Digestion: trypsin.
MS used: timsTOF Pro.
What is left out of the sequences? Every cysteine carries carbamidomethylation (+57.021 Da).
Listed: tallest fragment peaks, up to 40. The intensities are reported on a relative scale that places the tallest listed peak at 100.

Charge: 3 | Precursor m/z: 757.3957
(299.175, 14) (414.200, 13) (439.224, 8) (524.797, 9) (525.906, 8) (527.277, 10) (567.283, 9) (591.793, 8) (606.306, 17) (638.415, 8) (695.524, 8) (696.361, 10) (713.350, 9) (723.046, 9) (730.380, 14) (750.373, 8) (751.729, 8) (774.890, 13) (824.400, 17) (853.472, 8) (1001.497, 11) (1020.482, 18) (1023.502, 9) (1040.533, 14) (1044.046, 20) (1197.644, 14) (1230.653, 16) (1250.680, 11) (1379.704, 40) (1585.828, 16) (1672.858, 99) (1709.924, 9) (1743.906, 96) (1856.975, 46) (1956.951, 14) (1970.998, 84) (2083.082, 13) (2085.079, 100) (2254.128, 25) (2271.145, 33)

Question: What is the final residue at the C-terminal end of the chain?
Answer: K, that is, lysine.

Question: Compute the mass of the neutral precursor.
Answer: Neutral mass: 2269.165 Da; formula: (m/z − 1.00728) × 3.

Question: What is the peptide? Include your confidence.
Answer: NALDLASQRAPIEWVAVDSSK
Match probability: 0.99
Alternatives: -

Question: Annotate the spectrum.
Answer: [(299.175, "b(3)"), (414.200, "b(4)"), (527.277, "b(5)"), (606.306, "y(6)"), (751.729, "prec-NH3^3"), (774.890, "b(14)-NH3^2"), (1020.482, "y(9)"), (1023.502, "b(10)-NH3"), (1040.533, "b(10)"), (1230.653, "y(11)"), (1250.680, "b(12)"), (1379.704, "b(13)"), (1585.828, "y(14)"), (1672.858, "y(15)"), (1743.906, "y(16)"), (1856.975, "y(17)"), (2085.079, "y(19)")]

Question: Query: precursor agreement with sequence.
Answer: Calculation gives m/z 757.3974, hence an error of -2.2 ppm.